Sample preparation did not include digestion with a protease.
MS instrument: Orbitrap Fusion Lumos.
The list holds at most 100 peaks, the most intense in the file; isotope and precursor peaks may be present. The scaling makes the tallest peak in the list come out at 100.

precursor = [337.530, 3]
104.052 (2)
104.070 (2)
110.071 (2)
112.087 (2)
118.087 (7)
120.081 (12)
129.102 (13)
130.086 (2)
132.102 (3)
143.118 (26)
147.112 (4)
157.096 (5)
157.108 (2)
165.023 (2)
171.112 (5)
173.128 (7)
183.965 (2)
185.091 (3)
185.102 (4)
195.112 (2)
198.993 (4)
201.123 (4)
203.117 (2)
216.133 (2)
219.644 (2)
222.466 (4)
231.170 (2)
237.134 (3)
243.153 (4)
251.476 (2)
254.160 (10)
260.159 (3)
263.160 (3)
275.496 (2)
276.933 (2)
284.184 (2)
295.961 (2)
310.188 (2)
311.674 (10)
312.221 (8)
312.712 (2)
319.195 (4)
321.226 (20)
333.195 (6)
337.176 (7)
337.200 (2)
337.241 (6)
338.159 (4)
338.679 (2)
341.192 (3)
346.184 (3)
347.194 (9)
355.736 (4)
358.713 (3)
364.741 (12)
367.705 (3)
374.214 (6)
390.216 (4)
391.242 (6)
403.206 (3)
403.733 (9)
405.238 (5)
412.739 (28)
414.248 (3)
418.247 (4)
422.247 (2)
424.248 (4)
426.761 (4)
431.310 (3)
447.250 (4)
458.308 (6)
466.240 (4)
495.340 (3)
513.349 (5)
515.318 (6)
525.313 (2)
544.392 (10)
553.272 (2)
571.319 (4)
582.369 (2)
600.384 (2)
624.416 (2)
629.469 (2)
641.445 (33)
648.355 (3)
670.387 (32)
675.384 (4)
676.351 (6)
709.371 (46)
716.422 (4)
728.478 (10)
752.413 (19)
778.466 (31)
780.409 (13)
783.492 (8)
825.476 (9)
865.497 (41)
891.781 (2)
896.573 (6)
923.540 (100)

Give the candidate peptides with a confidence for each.
SPRPDRALV
Reliability: 0.99
Runners-up: none

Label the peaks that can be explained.
112.087 = imm R-NH3 | 118.087 = y1 | 157.096 = a2 | 185.091 = b2 | 231.170 = y2 | 341.192 = b3 | 346.184 = b6-H2O(2+) | 405.238 = y7-NH3(2+) | 447.250 = b8(2+) | 458.308 = y4 | 466.240 = internal PRPD | 553.272 = b5 | 670.387 = y6 | 709.371 = b6 | 752.413 = a7 | 780.409 = b7 | 923.540 = y8

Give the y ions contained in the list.
y1, y2, y4, y6 and y8.

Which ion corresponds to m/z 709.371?
Peak m/z 709.371 -> b6: the first 6 residues (SPRPDR), charge 1+.

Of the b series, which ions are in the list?
b2, b3, b5, b6, b7 and b8.

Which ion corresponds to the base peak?
The signal at m/z 923.540 corresponds to y8, namely the last 8 residues (PRPDRALV), charge 1+.